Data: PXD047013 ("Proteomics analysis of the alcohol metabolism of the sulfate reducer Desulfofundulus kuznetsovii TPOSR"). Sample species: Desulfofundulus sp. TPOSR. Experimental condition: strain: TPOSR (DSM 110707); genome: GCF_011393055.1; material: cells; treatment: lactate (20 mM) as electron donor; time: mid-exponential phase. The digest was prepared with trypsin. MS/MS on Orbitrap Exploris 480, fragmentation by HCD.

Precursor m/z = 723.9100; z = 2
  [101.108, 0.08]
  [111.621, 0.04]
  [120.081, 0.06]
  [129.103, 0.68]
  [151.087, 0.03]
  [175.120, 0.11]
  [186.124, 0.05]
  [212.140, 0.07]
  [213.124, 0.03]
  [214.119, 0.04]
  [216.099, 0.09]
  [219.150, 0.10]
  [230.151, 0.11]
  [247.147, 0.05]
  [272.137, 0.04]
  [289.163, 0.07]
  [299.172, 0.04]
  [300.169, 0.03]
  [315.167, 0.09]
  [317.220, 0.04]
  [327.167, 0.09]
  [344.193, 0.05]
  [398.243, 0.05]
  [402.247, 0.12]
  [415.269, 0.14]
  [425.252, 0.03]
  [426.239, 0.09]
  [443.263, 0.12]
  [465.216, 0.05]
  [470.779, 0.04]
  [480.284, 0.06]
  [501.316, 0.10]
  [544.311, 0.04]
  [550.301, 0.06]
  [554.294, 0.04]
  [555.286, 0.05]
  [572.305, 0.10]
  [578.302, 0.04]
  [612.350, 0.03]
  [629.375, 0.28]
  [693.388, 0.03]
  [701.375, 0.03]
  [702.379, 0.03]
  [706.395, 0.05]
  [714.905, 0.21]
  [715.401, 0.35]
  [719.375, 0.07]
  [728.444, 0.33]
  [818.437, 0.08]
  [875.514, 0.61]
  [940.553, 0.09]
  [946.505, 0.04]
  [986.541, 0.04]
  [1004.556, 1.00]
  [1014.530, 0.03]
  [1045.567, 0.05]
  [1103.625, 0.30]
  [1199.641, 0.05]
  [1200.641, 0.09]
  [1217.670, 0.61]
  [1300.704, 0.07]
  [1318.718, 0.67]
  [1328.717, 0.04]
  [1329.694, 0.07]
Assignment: KTNVEFVQVLNR
Conf.: 0.99
Also possible: n/a
PTMs: none
Formula: C64H107N19O19
Monoisotopic mass: 1445.7991 Da
Mass error: +4.4 ppm
Bonds covered: 11 of 11
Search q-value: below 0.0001
Measured neutral mass: 1445.805 Da
Peaks accounted for: 101.108 (a1); 120.081 (immonium F); 175.120 (y1); 186.124 (NV-CO internal); 212.140 (b2-H2O); 213.124 (b2-NH3); 214.119 (NV internal); 216.099 (TN internal); 219.150 (FV-CO internal); 230.151 (b2); 247.147 (FV internal); 272.137 (y2-NH3); 289.163 (y2); 315.167 (TNV internal); 327.167 (b3-NH3); 344.193 (b3); 402.247 (y3); 415.269 (a4); 425.252 (b4-H2O); 426.239 (b4-NH3); 443.263 (b4); 501.316 (y4); 544.311 (a5); 554.294 (b5-H2O); 572.305 (b5); 612.350 (y5-NH3); 629.375 (y5); 714.905 (p-H2O++); 715.401 (p-NH3++); 719.375 (b6); 728.444 (y6); 818.437 (b7); 875.514 (y7); 946.505 (b8); 986.541 (y8-H2O); 1004.556 (y8); 1045.567 (b9); 1103.625 (y9); 1200.641 (y10-NH3); 1217.670 (y10); 1300.704 (y11-H2O); 1318.718 (y11)